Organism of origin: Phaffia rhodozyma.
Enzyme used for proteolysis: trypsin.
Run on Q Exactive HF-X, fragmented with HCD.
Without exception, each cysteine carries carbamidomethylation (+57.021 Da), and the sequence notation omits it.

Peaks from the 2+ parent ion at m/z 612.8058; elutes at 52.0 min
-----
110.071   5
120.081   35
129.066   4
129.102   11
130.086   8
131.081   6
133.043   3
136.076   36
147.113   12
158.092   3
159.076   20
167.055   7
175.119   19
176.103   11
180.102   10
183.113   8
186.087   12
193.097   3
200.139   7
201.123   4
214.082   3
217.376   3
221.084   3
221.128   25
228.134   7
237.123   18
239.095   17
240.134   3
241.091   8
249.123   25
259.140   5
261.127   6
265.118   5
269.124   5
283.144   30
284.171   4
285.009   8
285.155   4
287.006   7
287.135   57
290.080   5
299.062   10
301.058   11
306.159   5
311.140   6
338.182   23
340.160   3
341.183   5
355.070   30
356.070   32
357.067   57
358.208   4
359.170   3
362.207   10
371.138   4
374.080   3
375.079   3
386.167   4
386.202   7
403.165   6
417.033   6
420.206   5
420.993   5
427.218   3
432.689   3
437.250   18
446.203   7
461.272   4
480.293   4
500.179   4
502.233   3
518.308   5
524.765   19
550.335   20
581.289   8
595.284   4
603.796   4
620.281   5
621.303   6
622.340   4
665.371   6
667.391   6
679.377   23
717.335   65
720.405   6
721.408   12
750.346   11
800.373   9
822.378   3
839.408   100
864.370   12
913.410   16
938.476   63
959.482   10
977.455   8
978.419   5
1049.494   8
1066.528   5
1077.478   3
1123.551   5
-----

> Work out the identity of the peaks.
131.081,a2
133.043,imm C(cam)
136.076,imm Y
158.092,y1-NH3
159.076,b2
175.119,y1
259.140,a3
269.124,b3-H2O
285.155,int. GQV
287.135,b3
338.182,y2
358.208,a4
386.202,b4
403.165,int. CEL
420.206,y6(2+)
437.250,y3
502.233,int. VCEL
524.765,y8-H2O(2+)
550.335,y4
603.796,prec-H2O(2+)
679.377,y5
822.378,y6-NH3
839.408,y6
938.476,y7
1066.528,y8
1123.551,y9

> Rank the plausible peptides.
TGQVCELVYR
Reliability: very strong, 99%
Another precursor seems to contribute: TFIM[Oxidation]PGQEMR [z=2] - b2 249.123, y2 306.159, b3 362.207, y5 620.281, y6 717.335, y7 864.370, y8 977.455